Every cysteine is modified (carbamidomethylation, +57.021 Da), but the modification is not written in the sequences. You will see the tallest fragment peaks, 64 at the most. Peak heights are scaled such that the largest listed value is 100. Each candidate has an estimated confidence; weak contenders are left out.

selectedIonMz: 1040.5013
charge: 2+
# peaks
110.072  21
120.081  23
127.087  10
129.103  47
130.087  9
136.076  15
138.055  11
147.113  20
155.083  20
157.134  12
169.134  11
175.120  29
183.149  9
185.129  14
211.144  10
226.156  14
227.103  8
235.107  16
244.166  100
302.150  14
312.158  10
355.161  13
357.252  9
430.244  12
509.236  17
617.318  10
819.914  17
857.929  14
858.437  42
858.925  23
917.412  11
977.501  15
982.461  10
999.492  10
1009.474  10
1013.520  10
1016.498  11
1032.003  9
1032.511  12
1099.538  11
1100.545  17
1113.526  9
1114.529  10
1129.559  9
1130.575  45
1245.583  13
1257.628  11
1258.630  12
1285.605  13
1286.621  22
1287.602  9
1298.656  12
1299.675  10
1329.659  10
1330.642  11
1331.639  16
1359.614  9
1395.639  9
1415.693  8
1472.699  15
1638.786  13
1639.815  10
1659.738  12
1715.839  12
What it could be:
- FSMPGFKGEGPEVDMNLPK	0.90
Mods: none
Calculated mass: 2078.9805 Da
Precursor mass error: +3.6 ppm
Share of listed intensity explained: 32%
Backbone bonds with an ion: 7 of 18
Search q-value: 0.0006
Protein match: Neuroblast differentiation-associated protein AHNAK (AHNAK, Q09666)
Protein's organism: Homo sapiens
Neutral mass: 2078.988 Da
Residues whose order the peaks leave open: F1-S2, P4-K7, G8-E9, G10-N16
Labelled peaks:
m/z 120.081: imm. F
m/z 129.103: y1-H2O
m/z 130.087: y1-NH3
m/z 147.113: y1
m/z 226.156: y2-H2O
m/z 235.107: b2
m/z 244.166: y2
m/z 302.150: PGF internal
m/z 357.252: y3
m/z 430.244: PGFK internal
m/z 857.929: y16(2+)
m/z 1032.003: precursor-NH3(2+)
m/z 1032.511: precursor-NH3(2+) isotope
m/z 1099.538: y10
m/z 1285.605: y12

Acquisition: Taxonomy: Homo sapiens. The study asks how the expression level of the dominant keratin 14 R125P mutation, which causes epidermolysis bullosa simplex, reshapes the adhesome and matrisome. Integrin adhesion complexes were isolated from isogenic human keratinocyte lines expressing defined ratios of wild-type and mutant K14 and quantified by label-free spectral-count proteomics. The sample: material: integrin adhesion complexes from keratinocytes; time: 72 h culture; extract: DTBP-crosslinked integrin adhesion complex isolation, in-gel trypsin digestion. The enzyme used for digestion was trypsin. Source instrument: Q Exactive HF.